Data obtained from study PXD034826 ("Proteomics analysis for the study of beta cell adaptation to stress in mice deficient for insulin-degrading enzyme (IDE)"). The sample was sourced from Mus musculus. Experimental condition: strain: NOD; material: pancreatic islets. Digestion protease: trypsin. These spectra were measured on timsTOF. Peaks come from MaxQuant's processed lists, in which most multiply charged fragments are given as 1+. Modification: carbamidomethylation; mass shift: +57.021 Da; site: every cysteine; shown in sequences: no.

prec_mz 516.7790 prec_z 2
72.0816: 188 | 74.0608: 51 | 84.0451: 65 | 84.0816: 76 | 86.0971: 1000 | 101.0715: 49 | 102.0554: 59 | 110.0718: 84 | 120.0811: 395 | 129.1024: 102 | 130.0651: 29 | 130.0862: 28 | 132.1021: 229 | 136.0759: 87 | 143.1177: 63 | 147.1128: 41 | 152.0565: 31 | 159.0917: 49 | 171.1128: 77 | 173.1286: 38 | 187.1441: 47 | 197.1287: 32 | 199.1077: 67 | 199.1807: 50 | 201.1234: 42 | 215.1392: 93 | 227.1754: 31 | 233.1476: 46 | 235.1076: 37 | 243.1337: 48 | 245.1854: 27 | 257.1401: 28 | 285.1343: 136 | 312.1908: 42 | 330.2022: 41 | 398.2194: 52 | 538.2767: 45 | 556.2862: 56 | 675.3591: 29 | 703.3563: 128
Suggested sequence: FHISAFPTL
Conf.: 99%
Next best: -
Elemental formula: C51H73N11O12
Monoisotopic mass: 1031.5440 Da
Intensity explained: 70%
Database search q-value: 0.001
Source protein: Protein disulfide-isomerase A5 (Pdia5, Q921X9)
Organism: Mus musculus
Termini: one end was not made by the enzyme
Residues whose order the peaks leave open: F1-H2, S4-A5
Peak identities: 74.0608: T immonium | 86.0971: L/I immonium | 110.0718: H immonium | 120.0811: F immonium | 132.1021: y1 | 171.1128: internal PT-CO | 173.1286: internal IS-CO | 199.1077: internal PT | 201.1234: internal IS | 215.1392: y2-H2O | 233.1476: y2 | 257.1401: a2 | 285.1343: b2 | 312.1908: y3-H2O | 330.2022: y3 | 398.2194: b3 | 538.2767: b5-H2O | 556.2862: b5 | 675.3591: a6 | 703.3563: b6